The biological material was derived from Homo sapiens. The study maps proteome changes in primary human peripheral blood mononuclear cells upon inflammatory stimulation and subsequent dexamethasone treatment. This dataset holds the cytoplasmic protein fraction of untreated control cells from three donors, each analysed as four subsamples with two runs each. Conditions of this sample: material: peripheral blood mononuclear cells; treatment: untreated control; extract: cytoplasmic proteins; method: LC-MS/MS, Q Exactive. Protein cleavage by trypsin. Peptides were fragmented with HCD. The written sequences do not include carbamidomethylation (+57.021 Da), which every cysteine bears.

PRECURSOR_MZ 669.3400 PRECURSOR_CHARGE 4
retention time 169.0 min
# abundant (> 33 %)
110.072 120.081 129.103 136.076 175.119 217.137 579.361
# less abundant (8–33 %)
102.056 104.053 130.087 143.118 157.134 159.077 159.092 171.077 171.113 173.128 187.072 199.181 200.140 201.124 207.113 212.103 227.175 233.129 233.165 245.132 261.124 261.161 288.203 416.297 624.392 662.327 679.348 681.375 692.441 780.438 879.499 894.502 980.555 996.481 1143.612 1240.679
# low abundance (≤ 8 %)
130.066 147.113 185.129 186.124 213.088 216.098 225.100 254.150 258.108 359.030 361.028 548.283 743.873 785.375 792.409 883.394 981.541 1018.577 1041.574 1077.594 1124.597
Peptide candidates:
1. MIIYRDLISHDEM[Oxidation]FSDIYKIR	0.99
Formula: C120H188N30O35S2
Precursor mass error: +0.5 ppm
Explained intensity: 52%
Bonds covered: 13 of 20
Fragment assignments: 102.056 [immonium E]; 104.053 [immonium M]; 110.072 [immonium H]; 120.081 [immonium F]; 136.076 [immonium Y]; 173.128 [internal IS-CO]; 175.119 [y1]; 199.181 [internal II-CO]; 200.140 [y3-NH3++]; 201.124 [internal IS]; 217.137 [a2]; 225.100 [internal SH]; 227.175 [internal II]; 245.132 [b2]; 288.203 [y2]; 416.297 [y3]; 548.283 [internal IYRD]; 579.361 [y4]; 679.348 [b11++]; 692.441 [y5]; 743.873 [b12++]; 785.375 [y12++]; 792.409 [b6]; 894.502 [y7]; 1018.577 [b8]; 1041.574 [y8]